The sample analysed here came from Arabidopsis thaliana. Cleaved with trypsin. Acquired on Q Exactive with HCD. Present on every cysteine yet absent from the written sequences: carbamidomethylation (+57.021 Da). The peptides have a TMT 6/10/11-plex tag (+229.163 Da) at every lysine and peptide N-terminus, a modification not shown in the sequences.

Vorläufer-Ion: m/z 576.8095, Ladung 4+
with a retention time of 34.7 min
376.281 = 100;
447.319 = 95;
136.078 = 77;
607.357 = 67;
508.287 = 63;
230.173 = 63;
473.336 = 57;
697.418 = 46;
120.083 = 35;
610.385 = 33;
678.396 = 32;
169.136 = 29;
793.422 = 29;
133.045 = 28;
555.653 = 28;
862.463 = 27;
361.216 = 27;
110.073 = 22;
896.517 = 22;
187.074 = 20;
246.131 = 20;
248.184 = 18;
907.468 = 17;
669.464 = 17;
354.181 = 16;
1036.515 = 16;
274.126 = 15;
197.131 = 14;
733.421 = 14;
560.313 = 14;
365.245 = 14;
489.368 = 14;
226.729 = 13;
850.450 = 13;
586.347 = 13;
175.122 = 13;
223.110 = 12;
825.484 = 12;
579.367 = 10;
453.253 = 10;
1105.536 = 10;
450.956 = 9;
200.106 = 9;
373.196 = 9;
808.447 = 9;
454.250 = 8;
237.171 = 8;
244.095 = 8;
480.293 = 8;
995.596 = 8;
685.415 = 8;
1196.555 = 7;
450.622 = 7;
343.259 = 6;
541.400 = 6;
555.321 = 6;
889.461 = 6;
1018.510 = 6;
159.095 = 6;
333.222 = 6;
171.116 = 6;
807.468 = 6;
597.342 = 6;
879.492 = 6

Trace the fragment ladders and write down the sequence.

With m/z 576.8095 and charge 4+, the precursor has a neutral mass of 2303.209 Da.

y series, C-terminal end first, starting from the mass of water plus a proton (19.018):
y1 376.281: +357.263 = K(+229.16)
y2 447.319: +71.038 = A
y3 610.385: +163.066 = Y
y4 697.418: +87.033 = S
y5 825.484: +128.066 = Q
y6 896.517: +71.033 = A
y7 995.596: +99.079 = V
Subtracting the last y ion from MH+: 1308.62 = an unassigned stretch

The b series goes from the N-terminus, and its starting value is a proton (1.007):
b1 361.216: +360.209 = M with the terminal +229.16
b2 508.287: +147.071 = F
b3 607.357: +99.070 = V
b4 678.396: +71.039 = A
b5 793.422: +115.026 = D
b6 850.450: +57.028 = G
b7 907.468: +57.018 = G
b8 1036.515: +129.047 = E
b9 1196.555: +160.040 = C(+57.02)

From b 1196.555, y 995.596 and the neutral mass: 113.07 = L/I

The matched sequence, MFVADGGECLVAQSYAK, has a theoretical mass of 2303.170 Da. The masses do not tell L from I, so that choice is not read from the ladders.

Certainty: 0.99
Marked peaks:
376.281  y1
447.319  y2
610.385  y3
697.418  y4
825.484  y5
896.517  y6
995.596  y7
361.216  b1
508.287  b2
607.357  b3
678.396  b4
793.422  b5
850.450  b6
907.468  b7
1036.515  b8
1196.555  b9
807.468  y5-H2O
808.447  y5-NH3
879.492  y6-NH3
889.461  b7-H2O
1018.510  b8-H2O
333.222  a1
480.293  a2
579.367  a3
171.116  internal-VA
187.074  internal-AD
200.106  internal-AQ
244.095  internal-ADG
246.131  internal-CL-CO
274.126  internal-CL
373.196  internal-CLV
120.083  imm(F)
133.045  imm(C(cam))
136.078  imm(Y)
230.173  cleaved tag